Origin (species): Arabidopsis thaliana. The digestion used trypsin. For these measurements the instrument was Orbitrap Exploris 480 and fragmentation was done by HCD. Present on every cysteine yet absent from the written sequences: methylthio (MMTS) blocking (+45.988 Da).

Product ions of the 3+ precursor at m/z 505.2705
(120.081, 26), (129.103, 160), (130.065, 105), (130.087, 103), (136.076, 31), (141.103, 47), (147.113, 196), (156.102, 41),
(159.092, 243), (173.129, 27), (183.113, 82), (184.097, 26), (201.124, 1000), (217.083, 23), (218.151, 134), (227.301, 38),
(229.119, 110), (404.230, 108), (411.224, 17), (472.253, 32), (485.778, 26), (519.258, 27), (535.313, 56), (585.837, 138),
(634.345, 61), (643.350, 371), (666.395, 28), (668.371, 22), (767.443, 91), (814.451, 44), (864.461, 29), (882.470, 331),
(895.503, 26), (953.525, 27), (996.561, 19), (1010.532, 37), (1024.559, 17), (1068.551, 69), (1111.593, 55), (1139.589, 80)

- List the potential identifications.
  DLDTVRPVVDWAK (99%)

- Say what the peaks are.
  129.103 = y1-H2O; 130.087 = y1-NH3; 147.113 = y1; 159.092 = W immonium; 201.124 = a2; 217.083 = internal-DT; 218.151 = y2; 229.119 = b2; 404.230 = y3; 411.224 = internal-PVVD; 472.253 = internal-DTVR; 485.778 = y8(2+); 519.258 = y4; 535.313 = y9(2+); 585.837 = y10(2+); 634.345 = y11-H2O(2+); 643.350 = y11(2+); 814.451 = y7; 953.525 = y8-NH3

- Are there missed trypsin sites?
  Missed sites: 0.

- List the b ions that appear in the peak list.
  b2.

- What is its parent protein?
  Chloroplast stem-loop binding protein of 41 kDa a, chloroplastic (CSP41A, Q9LYA9), residues 168 to 180; it is shared, with other genes numbering 4.

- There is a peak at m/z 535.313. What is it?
  m/z 535.313 is due to y9(2+), that is, the last 9 residues (VRPVVDWAK), charge 2+.